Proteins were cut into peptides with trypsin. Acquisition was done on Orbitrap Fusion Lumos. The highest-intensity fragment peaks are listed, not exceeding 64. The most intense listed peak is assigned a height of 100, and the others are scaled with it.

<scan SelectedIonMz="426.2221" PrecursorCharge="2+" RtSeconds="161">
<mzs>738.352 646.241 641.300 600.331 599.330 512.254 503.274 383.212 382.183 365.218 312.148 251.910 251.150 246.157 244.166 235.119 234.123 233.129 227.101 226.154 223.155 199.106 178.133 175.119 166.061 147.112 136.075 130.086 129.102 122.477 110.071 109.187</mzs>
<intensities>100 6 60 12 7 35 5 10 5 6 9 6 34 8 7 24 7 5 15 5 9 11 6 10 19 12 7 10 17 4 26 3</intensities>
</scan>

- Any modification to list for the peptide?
  Negative.

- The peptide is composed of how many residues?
  The peptide has 7 residues.

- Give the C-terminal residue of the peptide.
  Arginine, R.

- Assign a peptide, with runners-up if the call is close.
  LPEEHAR
Confidence in the match: 0.99

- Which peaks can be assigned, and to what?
  - 110.071: Imm-H
- 175.119: y1
- 199.106: int(PE-CO)
- 227.101: int(PE)
- 246.157: y2
- 312.148: y5-H2O²⁺
- 383.212: y3
- 512.254: y4
- 641.300: y5
- 738.352: y6

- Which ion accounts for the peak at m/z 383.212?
  m/z 383.212: y3, the last 3 residues (HAR), charge 1+.

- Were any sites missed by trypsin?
  No missed cleavages.

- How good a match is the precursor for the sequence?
  Theoretical m/z = 426.2221, thus error = -0.1 ppm.